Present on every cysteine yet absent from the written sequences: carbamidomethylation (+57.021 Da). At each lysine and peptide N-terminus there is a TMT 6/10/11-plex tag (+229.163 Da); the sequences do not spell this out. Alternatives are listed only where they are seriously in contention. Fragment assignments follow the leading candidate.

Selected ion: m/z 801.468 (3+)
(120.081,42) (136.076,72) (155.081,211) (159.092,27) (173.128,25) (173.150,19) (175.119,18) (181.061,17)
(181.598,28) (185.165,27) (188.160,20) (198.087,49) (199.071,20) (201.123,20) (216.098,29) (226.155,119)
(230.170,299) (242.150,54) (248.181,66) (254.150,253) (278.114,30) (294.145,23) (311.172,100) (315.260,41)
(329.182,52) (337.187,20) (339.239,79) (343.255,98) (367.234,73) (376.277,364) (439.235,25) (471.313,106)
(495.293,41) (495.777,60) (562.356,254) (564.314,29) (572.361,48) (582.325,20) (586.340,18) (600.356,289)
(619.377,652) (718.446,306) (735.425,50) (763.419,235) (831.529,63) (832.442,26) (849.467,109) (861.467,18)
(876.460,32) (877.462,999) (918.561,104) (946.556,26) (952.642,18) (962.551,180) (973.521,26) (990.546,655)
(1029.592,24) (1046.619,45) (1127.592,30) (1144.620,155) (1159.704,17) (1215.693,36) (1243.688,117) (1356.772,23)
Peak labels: y1 at 376.277, y2 at 562.356, y3 at 619.377, y4 at 718.446, y5 at 831.529, y6 at 918.561, y7 at 1046.619, y8 at 1159.704, b1 at 343.255, b2 at 471.313, b3 at 600.356, b4 at 763.419, b5 at 877.462, b6 at 990.546, b8 at 1144.620, b9 at 1243.688, b10 at 1356.772, y7-NH3 at 1029.592, b6-NH3 at 973.521, b8-NH3 at 1127.592, a1 at 315.260, a3 at 572.361, a4 at 735.425, a5 at 849.467, a6 at 962.551, a9 at 1215.693, int(PG) at 155.081, int(SL-CO) at 173.128, int(QS-H2O) at 198.087, int(SL) at 201.123, int(QS) at 216.098, int(IQ) at 242.150, int(PGV) at 254.150, int(YN) at 278.114, int(IQS-H2O) at 311.172, int(IQS) at 329.182, int(IPGV) at 367.234, int(PGVIQ) at 495.293, int(PGVIQS) at 582.325, imm(Y) at 136.076, imm(W) at 159.092, intact tag at 230.170
Proposed sequence: LQEYNIPGVIQSLVGWK
Confidence: secure, 99%
Chemical formula: C107[13C]8H182N24[15N]2O29
Share of listed intensity explained: 89%
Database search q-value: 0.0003
Protein match: Phosphatidate cytidylyltransferase 2 (Cds2, Q91XU8)
Species: Rattus norvegicus
Precursor neutral mass: 2401.382 Da

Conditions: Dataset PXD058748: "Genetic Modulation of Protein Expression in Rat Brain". The origin of the sample is Rattus norvegicus. Recorded for this sample: material: whole brain. The peptides result from digestion with trypsin. Setup: Orbitrap Fusion, HCD.